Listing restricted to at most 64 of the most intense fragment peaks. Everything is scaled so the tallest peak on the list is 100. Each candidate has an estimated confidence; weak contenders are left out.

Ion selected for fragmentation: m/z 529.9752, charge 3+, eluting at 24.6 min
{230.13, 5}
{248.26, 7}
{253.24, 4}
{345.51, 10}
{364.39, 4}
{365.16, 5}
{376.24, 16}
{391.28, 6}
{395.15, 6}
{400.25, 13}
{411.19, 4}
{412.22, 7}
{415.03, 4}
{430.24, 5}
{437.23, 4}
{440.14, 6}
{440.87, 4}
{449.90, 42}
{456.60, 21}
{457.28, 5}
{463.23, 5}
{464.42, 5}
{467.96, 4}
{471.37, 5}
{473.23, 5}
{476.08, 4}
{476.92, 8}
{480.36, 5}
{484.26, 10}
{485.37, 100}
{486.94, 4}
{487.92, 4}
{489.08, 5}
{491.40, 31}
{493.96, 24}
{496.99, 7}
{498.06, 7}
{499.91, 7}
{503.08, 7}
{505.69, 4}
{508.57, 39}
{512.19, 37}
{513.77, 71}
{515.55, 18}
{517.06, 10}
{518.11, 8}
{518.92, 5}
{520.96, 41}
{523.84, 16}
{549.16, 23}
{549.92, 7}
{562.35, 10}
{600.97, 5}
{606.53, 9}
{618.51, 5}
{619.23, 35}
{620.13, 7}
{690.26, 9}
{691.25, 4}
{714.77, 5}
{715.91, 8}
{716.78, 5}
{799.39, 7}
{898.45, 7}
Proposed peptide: (tmt)-AAGEK(ac)AVAGADK(tmt)
Certainty: 99%
Next best: -
Modified residues: a TMT 6/10/11-plex tag on the N-terminus, acetylation on K5 and a TMT 6/10/11-plex tag on K12 | Explained intensity: 49% | Bond coverage: 7 of 11 | Protein: ETS domain-containing transcription factor ERF (ERF, P50548) | Precursor neutral mass: 1586.904 Da
Ions assigned:
ion	m/z
y1	376.24
y2	491.40
y3	562.35
y4	619.23
y5	690.26
y8^2	515.55
b6	799.39
b6^2	400.25
b7	898.45
b7^2	449.90
b8^2	485.37
b9^2	513.77
b10^2	549.16
y2-H2O	473.23
b3-H2O	411.19
y4 iso1	620.13
y5 iso1	691.25

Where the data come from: The analysed material came from Homo sapiens. The sample was digested using trypsin. Spectra were acquired by CID fragmentation; the instrument was Orbitrap Fusion. Expect fragment mass errors of up to 0.5 m/z.